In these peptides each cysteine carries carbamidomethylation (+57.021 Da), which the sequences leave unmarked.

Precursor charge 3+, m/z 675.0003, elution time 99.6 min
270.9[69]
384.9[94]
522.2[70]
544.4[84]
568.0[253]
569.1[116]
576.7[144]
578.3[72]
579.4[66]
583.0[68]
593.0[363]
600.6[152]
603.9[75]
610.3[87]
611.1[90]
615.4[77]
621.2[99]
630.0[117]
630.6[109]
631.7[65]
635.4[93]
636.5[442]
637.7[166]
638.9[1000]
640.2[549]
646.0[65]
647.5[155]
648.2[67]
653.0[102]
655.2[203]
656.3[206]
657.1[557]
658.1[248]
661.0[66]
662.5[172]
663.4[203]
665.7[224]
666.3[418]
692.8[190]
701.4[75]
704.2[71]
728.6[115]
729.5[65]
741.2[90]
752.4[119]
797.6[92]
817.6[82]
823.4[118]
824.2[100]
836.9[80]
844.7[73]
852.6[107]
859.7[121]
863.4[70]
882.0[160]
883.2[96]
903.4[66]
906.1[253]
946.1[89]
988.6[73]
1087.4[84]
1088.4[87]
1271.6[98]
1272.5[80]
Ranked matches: {"LFEIDPDGTVLALADM(+15.99)MR": "likely, 70%", "LFEIDPDGTVLALADMM(+15.99)R": "unlikely, 25%"}
Same sequence; the site is what is uncertain.
Fragment annotation for the leading candidate: y4 (568.0); y5 (638.9); y6 (752.4); y7 (823.4); y12^2+ (655.2); y15^2+ (817.6); y16^2+ (882.0); b9 (988.6); b10 (1087.4); b10^2+ (544.4); b11^2+ (600.6); b12 (1271.6); b12^2+ (636.5); b13^2+ (692.8); b14^2+ (728.6); b16^2+ (859.7); y5-H2O (621.2); y12-H2O^2+ (646.0); y4 isotope (569.1); b12 isotope (1272.5)

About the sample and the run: Digestion protease: trypsin. Fragmentation type: CID. Fragment tolerance: 0.5 m/z.